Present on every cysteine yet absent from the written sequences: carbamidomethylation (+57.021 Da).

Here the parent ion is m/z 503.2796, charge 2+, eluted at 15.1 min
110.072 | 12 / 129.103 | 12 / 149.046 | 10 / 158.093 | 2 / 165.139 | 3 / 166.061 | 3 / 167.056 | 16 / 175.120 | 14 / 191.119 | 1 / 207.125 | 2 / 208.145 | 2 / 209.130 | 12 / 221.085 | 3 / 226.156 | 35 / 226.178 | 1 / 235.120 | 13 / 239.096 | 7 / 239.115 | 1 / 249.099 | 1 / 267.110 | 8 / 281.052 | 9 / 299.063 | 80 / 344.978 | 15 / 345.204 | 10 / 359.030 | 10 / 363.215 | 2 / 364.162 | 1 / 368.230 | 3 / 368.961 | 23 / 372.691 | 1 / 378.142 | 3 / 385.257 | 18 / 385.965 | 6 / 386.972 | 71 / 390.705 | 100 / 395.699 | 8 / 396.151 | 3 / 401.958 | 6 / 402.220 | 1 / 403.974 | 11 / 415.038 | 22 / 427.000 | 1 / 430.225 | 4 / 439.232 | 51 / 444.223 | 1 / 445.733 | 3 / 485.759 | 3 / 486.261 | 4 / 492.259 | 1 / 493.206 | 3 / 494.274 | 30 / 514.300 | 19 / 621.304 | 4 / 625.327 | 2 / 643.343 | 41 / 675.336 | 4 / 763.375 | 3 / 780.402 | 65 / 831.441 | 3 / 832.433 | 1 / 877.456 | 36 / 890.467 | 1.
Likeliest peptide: KPHEEPLR (0.99)
Modifications: none; Elemental formula: C44H72N14O13; Monoisotopic mass: 1004.5403 Da; Precursor mass error: +4.3 ppm; Bond coverage: 6 of 7; Protein: Tyrosine-protein phosphatase non-receptor type 9 (PTPN9, P43378); Protein's organism: Homo sapiens; Neutral mass: 1004.545 Da; Order taken from the database: P6-L7
Peak labels: 390.71 = y6²⁺, 780.40 = y6, 439.23 = y7²⁺, 643.34 = y5, 877.46 = y7, 226.16 = b2, 494.27 = precursor-H2O²⁺, 514.30 = y4, 385.26 = y3, 175.12 = y1, 235.12 = int(PH), 110.07 = imm H, 209.13 = b2-NH3, 345.20 = b3-H2O, 267.11 = int(HE), 430.23 = y7-H2O²⁺, 621.30 = b5, 378.14 = int(HEE-H2O), 493.21 = int(PHEE), 831.44 = b7, 396.15 = int(HEE), 763.38 = y6-NH3, 368.23 = y3-NH3, 625.33 = y5-H2O, 363.22 = b3, 158.09 = y1-NH3, 208.15 = b2-H2O, 207.13 = int(PH-CO), 239.12 = int(HE-CO), 492.26 = b4, 249.10 = int(HE-H2O), 364.16 = int(PHE)

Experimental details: Species: Homo sapiens. The data were collected using HCD fragmentation.